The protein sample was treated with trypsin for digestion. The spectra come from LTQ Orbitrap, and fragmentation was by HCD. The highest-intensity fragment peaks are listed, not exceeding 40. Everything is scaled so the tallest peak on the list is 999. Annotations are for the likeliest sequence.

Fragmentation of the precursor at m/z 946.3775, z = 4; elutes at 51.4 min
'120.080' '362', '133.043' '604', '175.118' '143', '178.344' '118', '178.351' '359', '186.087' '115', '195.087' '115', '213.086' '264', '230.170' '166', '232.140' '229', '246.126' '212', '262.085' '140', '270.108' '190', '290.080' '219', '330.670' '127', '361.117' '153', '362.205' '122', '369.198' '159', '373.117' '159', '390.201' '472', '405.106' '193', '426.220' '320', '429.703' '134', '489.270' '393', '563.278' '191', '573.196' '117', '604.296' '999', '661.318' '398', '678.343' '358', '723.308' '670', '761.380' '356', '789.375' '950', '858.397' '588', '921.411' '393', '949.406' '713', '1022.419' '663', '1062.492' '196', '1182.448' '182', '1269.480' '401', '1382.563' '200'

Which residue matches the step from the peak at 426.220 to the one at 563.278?
Taking the difference yields 137.058, in agreement with histidine (H), residue mass 137.059.

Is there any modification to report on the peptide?
The answer is yes: a TMT 6/10/11-plex tag on the N-terminus, carbamidomethylation on C1, carbamidomethylation on C6, carbamidomethylation on C8, carbamidomethylation on C17, carbamidomethylation on C22 and carbamidomethylation on C26.

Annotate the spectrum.
- imm F, 120.080
- imm C(cam), 133.043
- y1, 175.118
- internal-GQ, 186.087
- internal-HG, 195.087
- internal-PD, 213.086
- whole tag, 230.170
- y2, 232.140
- internal-C(+57.02)E-28, 262.085
- internal-GPD, 270.108
- internal-C(+57.02)E, 290.080
- internal-C(+57.02)AE, 361.117
- a1, 362.205
- y3, 369.198
- internal-PDC(+57.02), 373.117
- b1, 390.201
- internal-C(+57.02)ED, 405.106
- y4, 426.220
- b2, 489.270
- y5, 563.278
- internal-PDC(+57.02)AE, 573.196
- b3, 604.296
- b4, 661.318
- y6, 723.308
- a5, 761.380
- b5, 789.375
- a6, 921.411
- b6, 949.406
- y9, 1022.419
- b7, 1062.492
- y10, 1182.448
- y11, 1269.480
- y12, 1382.563

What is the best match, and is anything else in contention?
(+229.16)-C(+57.02)VDGQC(+57.02)IC(+57.02)EDGFTGPDC(+57.02)AELSC(+57.02)PSDC(+57.02)HGHGR
Probability: 99%

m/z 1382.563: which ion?
What appears at m/z 1382.563 is y12, namely the last 12 residues (LSCPSDCHGHGR), charge 1+.

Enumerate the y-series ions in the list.
y1, y2, y3, y4, y5, y6, y9, y10, y11 and y12.

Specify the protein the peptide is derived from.
Tenascin (Tnc, Q80YX1, Mus musculus), residues 511 to 541.

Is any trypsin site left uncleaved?
No missed cleavages.